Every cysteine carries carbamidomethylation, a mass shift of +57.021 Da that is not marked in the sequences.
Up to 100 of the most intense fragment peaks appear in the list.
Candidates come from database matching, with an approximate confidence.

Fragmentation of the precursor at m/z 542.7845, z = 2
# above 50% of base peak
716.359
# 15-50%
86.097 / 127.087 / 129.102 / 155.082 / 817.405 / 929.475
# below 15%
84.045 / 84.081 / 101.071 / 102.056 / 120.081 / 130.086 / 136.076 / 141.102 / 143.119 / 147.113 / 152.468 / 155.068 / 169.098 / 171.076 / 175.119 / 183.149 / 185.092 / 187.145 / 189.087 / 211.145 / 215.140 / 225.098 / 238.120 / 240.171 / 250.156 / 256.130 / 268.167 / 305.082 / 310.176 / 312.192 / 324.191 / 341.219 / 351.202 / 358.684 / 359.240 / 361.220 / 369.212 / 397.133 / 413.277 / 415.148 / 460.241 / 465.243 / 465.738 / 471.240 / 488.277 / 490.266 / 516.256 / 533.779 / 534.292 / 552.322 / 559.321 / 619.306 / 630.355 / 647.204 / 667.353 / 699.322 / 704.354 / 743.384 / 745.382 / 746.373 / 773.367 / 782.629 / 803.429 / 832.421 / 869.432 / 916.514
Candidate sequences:
  GPLTPEESVR (secure)
Theoretical neutral mass: 1083.5560 Da | Intensity explained: 64% | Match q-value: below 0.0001 | Source protein: Short chain dehydrogenase (BJF96_g1729, A0A2J8F3Z6) | Residues: 234-243 | Order not shown by the fragments: G1-P2, S8-V9
Interpreted peaks:
175.12,y1
361.22,y3
490.27,y4
619.31,y5
716.36,y6
358.68,y6²⁺
817.41,y7
155.08,b2
268.17,b3
369.21,b4
250.16,b3-H2O
351.20,b4-H2O
127.09,a2
240.17,a3
341.22,a4
533.78,parent-H2O²⁺
183.15,internal PL-CO
187.15,internal LT-CO
211.15,internal PL
215.14,internal LT
312.19,internal PLT
84.05,Imm-E-H2O
86.10,Imm-L/I
102.06,Imm-E

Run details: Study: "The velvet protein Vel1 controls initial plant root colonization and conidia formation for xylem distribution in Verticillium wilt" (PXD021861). The sample analysed here came from Verticillium dahliae JR2. Sample details: strain: JR2; material: mycelium; medium: potato dextrose medium; time: 72 h growth; extract: GFP-Trap affinity pull-down. Protein digestion was performed with trypsin. Tandem mass spectra were obtained on Q Exactive HF. Fragments with a clear isotope pattern were recalculated as singly charged ions.